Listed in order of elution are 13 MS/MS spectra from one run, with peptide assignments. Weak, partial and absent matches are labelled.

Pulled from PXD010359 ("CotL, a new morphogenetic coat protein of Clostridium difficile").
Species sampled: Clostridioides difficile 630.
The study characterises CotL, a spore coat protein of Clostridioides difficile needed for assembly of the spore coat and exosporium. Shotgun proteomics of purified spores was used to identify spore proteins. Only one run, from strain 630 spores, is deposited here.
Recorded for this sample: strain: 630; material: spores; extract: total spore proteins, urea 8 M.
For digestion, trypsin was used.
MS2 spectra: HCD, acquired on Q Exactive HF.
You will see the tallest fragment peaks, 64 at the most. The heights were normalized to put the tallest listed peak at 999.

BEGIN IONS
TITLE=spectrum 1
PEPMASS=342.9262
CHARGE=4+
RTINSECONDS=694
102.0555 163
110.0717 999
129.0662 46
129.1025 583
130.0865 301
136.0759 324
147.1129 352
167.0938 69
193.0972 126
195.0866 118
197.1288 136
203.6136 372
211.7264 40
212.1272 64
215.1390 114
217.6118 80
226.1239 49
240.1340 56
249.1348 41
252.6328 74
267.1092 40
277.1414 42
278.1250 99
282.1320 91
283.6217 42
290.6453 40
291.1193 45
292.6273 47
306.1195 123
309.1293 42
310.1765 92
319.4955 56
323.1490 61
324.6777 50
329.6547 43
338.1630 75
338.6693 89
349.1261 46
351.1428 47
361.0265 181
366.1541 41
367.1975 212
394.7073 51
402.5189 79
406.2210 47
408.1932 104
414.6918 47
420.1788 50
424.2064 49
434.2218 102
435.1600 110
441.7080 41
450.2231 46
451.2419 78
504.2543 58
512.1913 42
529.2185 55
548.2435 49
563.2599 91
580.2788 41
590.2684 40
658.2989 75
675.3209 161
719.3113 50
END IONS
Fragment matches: 147.1129: y1 +K | 310.1765: y2 +Y | 367.1975: y3 +G | 504.2543: y4 +H | 252.6328: y4^2 | 675.3209: y6 +GN | 338.1630: y6^2 | 394.7073: y7^2 +I | 451.2419: b4 | 226.1239: b4^2 | 580.2788: b5 +E | 290.6453: b5^2 | 129.1025: y1-18 | 130.0865: y1-17 | 658.2989: y6-17 | 329.6547: y6-17^2 | 450.2231: y8-18^2 | 240.1340: b2-17 | 217.6118: b4-17^2 | 563.2599: b5-17 | 282.1320: b5-17^2 | 424.2064: b8-17^2 | 167.0938: internal GH-28 | 195.0866: internal GH | 267.1092: internal HE | 309.1293: internal GNH | 323.1490: internal QGH | 366.1541: internal GNHG | 102.0555: imm(E) | 110.0717: imm(H) | 136.0759: imm(Y)
Shortlist:
- KQGHEIGNHGYK via the M+1 peak	high
Protein: Polysaccharide deacetylase (CD630_13190, Q18BI3) | Residues: 112-123 | Organism: Clostridioides difficile

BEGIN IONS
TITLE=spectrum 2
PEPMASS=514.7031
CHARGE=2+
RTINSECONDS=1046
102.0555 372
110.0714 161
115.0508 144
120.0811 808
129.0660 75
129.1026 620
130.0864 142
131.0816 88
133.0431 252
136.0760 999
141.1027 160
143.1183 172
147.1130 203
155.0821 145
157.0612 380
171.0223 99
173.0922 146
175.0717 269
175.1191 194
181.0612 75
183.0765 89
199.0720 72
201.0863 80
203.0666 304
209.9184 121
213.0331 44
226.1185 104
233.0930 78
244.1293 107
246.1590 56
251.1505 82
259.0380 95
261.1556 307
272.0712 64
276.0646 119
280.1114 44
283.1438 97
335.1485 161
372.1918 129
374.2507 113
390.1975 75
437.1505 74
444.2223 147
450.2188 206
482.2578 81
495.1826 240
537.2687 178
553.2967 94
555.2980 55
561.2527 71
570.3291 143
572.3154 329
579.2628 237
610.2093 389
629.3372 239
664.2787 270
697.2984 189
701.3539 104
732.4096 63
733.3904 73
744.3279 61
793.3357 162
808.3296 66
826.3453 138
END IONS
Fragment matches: 147.1130: y1 +K | 261.1556: y2 +N | 390.1975: y3 +E | 537.2687: y4 +F | 697.2984: y5 +C(cam) | 826.3453: y6 +E | 203.0666: b2 +SD | 129.1026: y1-18 | 130.0864: y1-17 | 244.1293: y2-17 | 372.1918: y3-18 | 808.3296: y6-18 | 175.0717: a2 | 437.1505: internal EC(cam)F | 102.0555: imm(E) | 120.0811: imm(F) | 133.0431: imm(C(cam))
Shortlist:
- SDEC(cam)FENK	high
Protein: Exosporium cysteine rich protein (CdeC, Q18AS2) | Residues: 101-108 | Organism: Clostridioides difficile | Cleavage: one end was not made by the enzyme

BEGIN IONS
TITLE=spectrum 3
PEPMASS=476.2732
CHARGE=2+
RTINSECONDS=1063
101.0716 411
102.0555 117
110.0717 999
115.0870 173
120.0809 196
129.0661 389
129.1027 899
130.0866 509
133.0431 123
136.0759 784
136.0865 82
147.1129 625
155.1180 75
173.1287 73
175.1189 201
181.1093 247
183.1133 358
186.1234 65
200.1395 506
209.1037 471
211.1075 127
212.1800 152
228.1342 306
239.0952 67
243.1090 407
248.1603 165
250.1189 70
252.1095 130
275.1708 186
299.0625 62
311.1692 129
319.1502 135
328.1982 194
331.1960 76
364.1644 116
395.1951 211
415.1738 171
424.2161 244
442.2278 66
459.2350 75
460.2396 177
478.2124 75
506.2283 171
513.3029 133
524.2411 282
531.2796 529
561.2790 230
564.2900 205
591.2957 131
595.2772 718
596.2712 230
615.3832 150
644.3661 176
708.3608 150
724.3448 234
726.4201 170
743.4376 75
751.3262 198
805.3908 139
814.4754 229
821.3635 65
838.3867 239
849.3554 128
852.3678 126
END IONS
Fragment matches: 147.1129: y1 +K | 275.1708: y3 +GA | 615.3832: y7 | 743.4376: y8 +Q | 814.4754: y9 +A | 209.1037: b2 +HA | 564.2900: b6 | 129.1027: y1-18 | 130.0866: y1-17 | 200.1395: y2-18 | 726.4201: y8-17 | 319.1502: b3-18 | 181.1093: a2 | 228.1342: internal GVA | 101.0716: imm(Q) | 110.0717: imm(H)
Shortlist:
- HAQGVALGAK	high
Protein: L-threonine dehydratase catabolic TdcB (tdcB, Q182J9) | Residues: 81-90 | Organism: Clostridioides difficile | Cleavage: one end was not made by the enzyme

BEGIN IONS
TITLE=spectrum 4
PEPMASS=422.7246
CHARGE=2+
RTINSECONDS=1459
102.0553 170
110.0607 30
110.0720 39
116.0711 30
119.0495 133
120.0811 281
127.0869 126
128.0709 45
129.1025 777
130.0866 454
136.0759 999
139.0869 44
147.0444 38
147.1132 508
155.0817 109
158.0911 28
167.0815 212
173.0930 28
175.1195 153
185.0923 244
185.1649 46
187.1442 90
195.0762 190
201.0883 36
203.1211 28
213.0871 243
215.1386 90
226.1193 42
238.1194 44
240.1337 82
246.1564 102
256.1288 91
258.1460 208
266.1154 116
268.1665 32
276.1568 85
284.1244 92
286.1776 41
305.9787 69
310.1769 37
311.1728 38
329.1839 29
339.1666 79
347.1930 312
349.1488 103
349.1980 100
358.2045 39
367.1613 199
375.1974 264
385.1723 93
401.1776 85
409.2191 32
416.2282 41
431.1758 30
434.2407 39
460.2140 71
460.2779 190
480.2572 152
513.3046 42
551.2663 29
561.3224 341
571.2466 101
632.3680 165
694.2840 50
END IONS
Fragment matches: 147.1132: y1 +K | 276.1568: y2 +E | 347.1930: y3 +A | 460.2779: y4 +L | 561.3224: y5 +T | 632.3680: y6 +A | 213.0871: b2 +(+26)-EG | 284.1244: b3 +A | 385.1723: b4 +T | 129.1025: y1-18 | 130.0866: y1-17 | 258.1460: y2-18 | 329.1839: y3-18 | 195.0762: b2-18 | 266.1154: b3-18 | 367.1613: b4-18 | 128.0709: a1 | 185.0923: a2 | 256.1288: a3 | 155.0817: internal AT-18 | 173.0930: internal AT | 187.1442: internal TL-28 | 201.0883: internal AE | 215.1386: internal TL | 268.1665: internal ATL-18 | 286.1776: internal ATL | 102.0553: imm(E)
Shortlist:
- (+26)-EGATLAEK	medium

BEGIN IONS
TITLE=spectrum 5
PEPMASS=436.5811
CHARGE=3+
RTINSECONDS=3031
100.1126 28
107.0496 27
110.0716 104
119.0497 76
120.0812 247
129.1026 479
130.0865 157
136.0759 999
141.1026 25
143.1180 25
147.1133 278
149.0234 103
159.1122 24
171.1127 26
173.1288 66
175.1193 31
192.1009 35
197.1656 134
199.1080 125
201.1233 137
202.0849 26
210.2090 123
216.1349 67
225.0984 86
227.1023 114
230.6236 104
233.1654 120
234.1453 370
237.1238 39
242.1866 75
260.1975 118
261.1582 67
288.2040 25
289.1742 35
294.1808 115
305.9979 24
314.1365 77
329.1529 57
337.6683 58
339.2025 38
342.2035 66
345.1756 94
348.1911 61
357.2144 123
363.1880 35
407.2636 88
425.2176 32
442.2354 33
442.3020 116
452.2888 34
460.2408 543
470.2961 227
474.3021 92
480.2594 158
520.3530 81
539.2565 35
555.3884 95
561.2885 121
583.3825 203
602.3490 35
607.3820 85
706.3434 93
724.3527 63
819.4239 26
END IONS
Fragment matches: 147.1133: y1 +K | 234.1453: y2 +S | 363.1880: y3 +E | 460.2408: y4 +P | 230.6236: y4^2 | 561.2885: y5 +T | 724.3527: y6 +Y | 242.1866: b2 +KL | 357.2144: b3 +D | 470.2961: b4 +I | 583.3825: b5 +L | 129.1026: y1-18 | 130.0865: y1-17 | 216.1349: y2-18 | 345.1756: y3-18 | 442.2354: y4-18 | 706.3434: y6-18 | 819.4239: y7-18 | 339.2025: b3-18 | 452.2888: b4-18 | 442.3020: a4 | 555.3884: a5 | 171.1127: internal TP-28 | 199.1080: internal TP | 227.1023: internal PE | 314.1365: internal PES | 342.2035: internal LDI | 136.0759: imm(Y)
Shortlist:
- KLDILYTPESK via the M+1 peak	high
Protein: Sirohydrochlorin cobaltochelatase (cbiK, Q180S2) | Residues: 284-294 | Organism: Clostridioides difficile

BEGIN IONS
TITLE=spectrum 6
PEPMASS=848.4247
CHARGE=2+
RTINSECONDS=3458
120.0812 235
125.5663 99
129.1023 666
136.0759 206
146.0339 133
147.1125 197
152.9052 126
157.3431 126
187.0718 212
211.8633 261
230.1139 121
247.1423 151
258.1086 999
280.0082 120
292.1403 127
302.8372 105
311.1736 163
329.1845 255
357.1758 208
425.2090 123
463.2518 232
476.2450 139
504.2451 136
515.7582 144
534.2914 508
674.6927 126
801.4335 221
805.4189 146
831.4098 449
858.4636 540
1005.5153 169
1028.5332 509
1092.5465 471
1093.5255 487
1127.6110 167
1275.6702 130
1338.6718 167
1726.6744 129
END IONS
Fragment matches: 147.1125: y1 +K | 463.2518: y5 | 534.2914: y6 +A | 801.4335: y9 +PGI | 858.4636: y10 +G | 1005.5153: y11 +M(ox) | 1092.5465: y12 +S | 1338.6718: y14 +FV | 187.0718: b2 +AD | 258.1086: b3 +A | 357.1758: b4 +V | 504.2451: b5 +F | 129.1023: y1-18 | 1028.5332: y12-64 | 1127.6110: y13-64 | 230.1139: a3 | 329.1845: a4 | 247.1423: internal VF | 120.0812: imm(F)
Shortlist:
- ADAVFVSM(ox)GPGIAGTGTK via the M+1 peak	high
Protein: DUF3866 family protein (CD630_12190, Q18B83) | Residues: 206-223 | Organism: Clostridioides difficile

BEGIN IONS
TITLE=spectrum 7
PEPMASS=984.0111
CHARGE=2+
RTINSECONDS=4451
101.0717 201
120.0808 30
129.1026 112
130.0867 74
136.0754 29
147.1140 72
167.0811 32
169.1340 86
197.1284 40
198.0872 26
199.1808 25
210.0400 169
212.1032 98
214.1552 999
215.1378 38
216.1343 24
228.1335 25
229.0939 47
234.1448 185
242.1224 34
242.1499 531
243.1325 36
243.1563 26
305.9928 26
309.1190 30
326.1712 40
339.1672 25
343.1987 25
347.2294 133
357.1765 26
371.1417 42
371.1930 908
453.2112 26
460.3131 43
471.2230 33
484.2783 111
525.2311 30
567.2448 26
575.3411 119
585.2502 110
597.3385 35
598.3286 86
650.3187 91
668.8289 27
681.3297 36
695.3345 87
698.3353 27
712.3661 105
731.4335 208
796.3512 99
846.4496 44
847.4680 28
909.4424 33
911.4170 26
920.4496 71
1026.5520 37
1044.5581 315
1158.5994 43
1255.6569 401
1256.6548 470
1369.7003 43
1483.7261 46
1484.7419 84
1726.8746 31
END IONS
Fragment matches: 147.1140: y1 +K | 234.1448: y2 +S | 347.2294: y3 +L | 460.3131: y4 +I | 575.3411: y5 +D | 731.4335: y7 +GV | 846.4496: y8 +D | 1044.5581: y10 +PT | 1158.5994: y11 +N | 1255.6569: y12 +P | 1369.7003: y13 +N | 1483.7261: y14 +N | 242.1499: b2 +(cam)-AI | 371.1930: b3 +E | 484.2783: b4 +I | 598.3286: b5 +N | 712.3661: b6 +N | 129.1026: y1-18 | 130.0867: y1-17 | 216.1343: y2-18 | 1026.5520: y10-18 | 695.3345: b6-17 | 101.0717: a1 | 214.1552: a2 | 343.1987: a3 | 212.1032: internal NP | 215.1378: internal IE-28 | 228.1335: internal IN | 229.0939: internal NN | 243.1325: internal IE | 339.1672: internal EIN-18 | 357.1765: internal EIN | 471.2230: internal EINN | 525.2311: internal PNPTD | 585.2502: internal PTDGVD | 1256.6548: y12 iso1
Shortlist:
- (cam)-AIEINNPNPTDGVDILSK	medium

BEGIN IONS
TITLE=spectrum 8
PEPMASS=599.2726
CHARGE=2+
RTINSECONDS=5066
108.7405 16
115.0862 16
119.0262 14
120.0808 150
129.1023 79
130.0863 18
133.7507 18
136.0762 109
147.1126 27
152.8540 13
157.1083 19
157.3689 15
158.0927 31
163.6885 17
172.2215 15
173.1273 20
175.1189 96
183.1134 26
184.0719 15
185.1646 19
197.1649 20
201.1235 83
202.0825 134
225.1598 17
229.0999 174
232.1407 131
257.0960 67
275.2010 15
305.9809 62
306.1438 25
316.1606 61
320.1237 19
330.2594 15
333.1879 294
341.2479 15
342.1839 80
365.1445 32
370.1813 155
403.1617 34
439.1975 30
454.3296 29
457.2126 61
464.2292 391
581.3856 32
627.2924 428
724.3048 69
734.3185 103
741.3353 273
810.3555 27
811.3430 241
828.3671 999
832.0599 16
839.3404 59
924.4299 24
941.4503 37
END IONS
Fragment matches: 175.1189: y1 +R | 232.1407: y2 +G | 333.1879: y3 +T | 464.2292: y4 +M | 627.2924: y5 +Y | 741.3353: y6 +N | 828.3671: y7 +S | 941.4503: y8 +I | 257.0960: b2 +C(pyrocam)L | 370.1813: b3 +I | 457.2126: b4 +S | 734.3185: b6 +NY | 157.1083: y1-18 | 158.0927: y1-17 | 316.1606: y3-17 | 724.3048: y6-17 | 810.3555: y7-18 | 811.3430: y7-17 | 924.4299: y8-17 | 439.1975: b4-18 | 229.0999: a2 | 342.1839: a3 | 173.1273: internal IS-28 | 183.1134: internal IS-18 | 184.0719: internal SN-18 | 201.1235: internal IS | 202.0825: internal SN | 365.1445: internal SNY | 136.0762: imm(Y)
Shortlist:
- C(pyrocam)LISNYMTGR	medium

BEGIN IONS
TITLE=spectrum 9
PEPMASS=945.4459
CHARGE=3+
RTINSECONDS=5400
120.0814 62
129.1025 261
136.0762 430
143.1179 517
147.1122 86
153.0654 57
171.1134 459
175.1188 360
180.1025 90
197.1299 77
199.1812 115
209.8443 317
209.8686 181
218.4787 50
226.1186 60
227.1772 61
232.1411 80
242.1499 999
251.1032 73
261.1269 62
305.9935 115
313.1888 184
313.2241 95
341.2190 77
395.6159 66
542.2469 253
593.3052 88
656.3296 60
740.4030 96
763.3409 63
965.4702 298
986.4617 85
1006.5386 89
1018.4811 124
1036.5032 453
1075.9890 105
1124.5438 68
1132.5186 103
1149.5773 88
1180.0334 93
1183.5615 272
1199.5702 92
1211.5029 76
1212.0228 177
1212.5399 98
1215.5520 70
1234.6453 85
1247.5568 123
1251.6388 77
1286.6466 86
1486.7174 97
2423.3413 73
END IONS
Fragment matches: 175.1188: y1 +R | 593.3052: y5 | 965.4702: y9 | 1036.5032: y10 +A | 1149.5773: y11 +L | 1286.6466: y12 +H | 1486.7174: y14 +AE | 1212.0228: y23^2 | 1247.5568: y24^2 +A | 171.1134: b2 +GI | 242.1499: b3 +A | 341.2190: b4 +V | 1018.4811: y10-18 | 1180.0334: y23-64^2 | 1215.5520: y24-64^2 | 143.1179: a2 | 313.2241: a4 | 120.0814: imm(F)
Shortlist:
- GIAVASAN(deam)DAC(cam)VAM(ox)AEHLAGSVEGFVDR	low
- GIAVASANDAC(cam)VAM(ox)AEHLAGSVEGFVDR via the M+1 peak	very low
Protein: serine-type D-Ala-D-Ala carboxypeptidase (dacF, Q18BF4) | Residues: 120-147 | Organism: Clostridioides difficile

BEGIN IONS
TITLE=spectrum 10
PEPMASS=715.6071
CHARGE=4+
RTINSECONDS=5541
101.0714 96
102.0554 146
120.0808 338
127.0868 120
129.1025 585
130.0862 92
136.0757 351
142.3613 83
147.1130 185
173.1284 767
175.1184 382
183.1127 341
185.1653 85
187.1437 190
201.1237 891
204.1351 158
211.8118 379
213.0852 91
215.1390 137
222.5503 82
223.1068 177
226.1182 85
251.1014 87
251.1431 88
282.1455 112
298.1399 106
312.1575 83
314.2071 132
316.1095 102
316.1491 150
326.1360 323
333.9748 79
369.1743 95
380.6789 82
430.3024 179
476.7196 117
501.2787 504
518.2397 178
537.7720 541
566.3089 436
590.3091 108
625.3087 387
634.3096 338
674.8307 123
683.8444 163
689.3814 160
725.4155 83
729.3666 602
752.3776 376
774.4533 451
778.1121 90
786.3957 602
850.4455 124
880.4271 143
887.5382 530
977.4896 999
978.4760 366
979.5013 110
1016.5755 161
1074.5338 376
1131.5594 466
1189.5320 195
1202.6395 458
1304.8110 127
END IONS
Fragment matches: 175.1184: y1 +R | 566.3089: y4 +FML | 752.3776: y6 +AD | 880.4271: y7 +Q | 977.4896: y8 +P | 1074.5338: y9 +P | 537.7720: y9^2 | 1131.5594: y10 +G | 312.1575: b5^2 | 476.7196: b8^2 +DDV | 634.3096: b11^2 +TIT | 683.8444: b12^2 +V | 518.2397: b9-18^2 | 625.3087: b11-18^2 | 674.8307: b12-18^2 | 298.1399: internal DVT-18 | 314.2071: internal VTI | 316.1491: internal DVT | 101.0714: imm(Q) | 102.0554: imm(E) | 120.0808: imm(F)
Shortlist:
- IKDEHDDVTITVITM(ox)GPPQADFMLR via the M+1 peak	fairly high
Protein: Electron transfer flavoprotein small subunit (etfB1, Q188I4) | Residues: 48-72 | Organism: Clostridioides difficile

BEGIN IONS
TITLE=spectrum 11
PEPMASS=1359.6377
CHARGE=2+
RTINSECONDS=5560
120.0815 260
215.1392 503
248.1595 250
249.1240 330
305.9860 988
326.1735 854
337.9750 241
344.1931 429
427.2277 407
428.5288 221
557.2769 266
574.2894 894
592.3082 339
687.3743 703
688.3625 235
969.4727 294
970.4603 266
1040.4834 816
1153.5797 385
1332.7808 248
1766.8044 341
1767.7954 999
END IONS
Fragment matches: 248.1595: y2 +TK | 1040.4834: y9 | 1153.5797: y10 +I | 1766.8044: y16 | 249.1240: b2 +FT | 592.3082: b5 +IET | 344.1931: b3-18 | 574.2894: b5-18 | 687.3743: b6-18 | 215.1392: internal TI | 120.0815: imm(F) | 1767.7954: y16 iso1
Shortlist:
- FTIETIMNPDNASEIASNYEDITK via the M+2 peak	medium
- FTIETIMNPDN(deam)ASEIASNYEDITK via the M+1 peak	very low
Protein: ABC-type transport system, oligopeptide-family extracellular solute-binding protein (oppA, Q18A51) | Residues: 117-140 | Organism: Clostridioides difficile

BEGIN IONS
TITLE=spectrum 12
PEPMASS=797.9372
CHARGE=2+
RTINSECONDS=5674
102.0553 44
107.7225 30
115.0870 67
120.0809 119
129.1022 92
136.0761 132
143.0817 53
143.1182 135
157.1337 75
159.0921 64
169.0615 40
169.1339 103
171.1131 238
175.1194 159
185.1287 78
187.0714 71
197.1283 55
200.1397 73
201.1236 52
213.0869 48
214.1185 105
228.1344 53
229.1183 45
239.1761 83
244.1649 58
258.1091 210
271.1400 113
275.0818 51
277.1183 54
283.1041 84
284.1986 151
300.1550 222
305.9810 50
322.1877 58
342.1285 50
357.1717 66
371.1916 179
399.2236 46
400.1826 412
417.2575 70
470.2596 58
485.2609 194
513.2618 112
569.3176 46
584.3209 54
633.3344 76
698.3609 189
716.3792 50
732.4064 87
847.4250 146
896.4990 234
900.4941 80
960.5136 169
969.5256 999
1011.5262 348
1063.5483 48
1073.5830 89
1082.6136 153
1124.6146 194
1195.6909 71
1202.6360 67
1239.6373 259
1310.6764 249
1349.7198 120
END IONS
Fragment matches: 175.1194: y1 +R | 322.1877: y2 +F | 584.3209: y4 +VY | 1011.5262: y8 | 1124.6146: y9 +L | 1239.6373: y10 +D | 1310.6764: y11 +A | 171.1131: b2 +VA | 284.1986: b3 +I | 470.2596: b5 +AD | 143.1182: a2 | 300.1550: internal IAD | 371.1916: internal AIAD | 120.0809: imm(F) | 136.0761: imm(Y)
Shortlist:
- VAIADLDVVNVYFR via the M+1 peak	high
Protein: Atp/gtp-binding protein (CD630_01140, Q18CK2) | Residues: 38-51 | Organism: Clostridioides difficile

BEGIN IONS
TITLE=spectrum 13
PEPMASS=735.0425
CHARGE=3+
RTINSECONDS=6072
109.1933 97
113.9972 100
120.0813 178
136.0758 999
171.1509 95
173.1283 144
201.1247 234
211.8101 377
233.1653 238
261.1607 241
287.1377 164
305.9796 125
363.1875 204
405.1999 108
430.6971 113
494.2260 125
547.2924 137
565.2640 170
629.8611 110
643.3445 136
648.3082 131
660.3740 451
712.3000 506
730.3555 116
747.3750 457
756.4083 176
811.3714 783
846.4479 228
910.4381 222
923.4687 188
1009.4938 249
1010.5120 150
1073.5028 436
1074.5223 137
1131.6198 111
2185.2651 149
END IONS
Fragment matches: 363.1875: y3 +TDK | 494.2260: y4 +M | 565.2640: y5 +A | 712.3000: y6 +M(ox) | 811.3714: y7 +V | 910.4381: y8 +V | 1073.5028: y9 +Y | 261.1607: b2 +IF | 660.3740: b6 | 747.3750: y7-64 | 643.3445: b6-17 | 233.1653: a2 | 287.1377: internal TNA | 120.0813: imm(F) | 136.0758: imm(Y)
Shortlist:
- IFITNAIAGDIYVVM(ox)AMTDK via the M+1 peak	fairly high
Protein: Butyryl-CoA dehydrogenase (bcd2, Q18AQ1) | Residues: 154-173 | Organism: Clostridioides difficile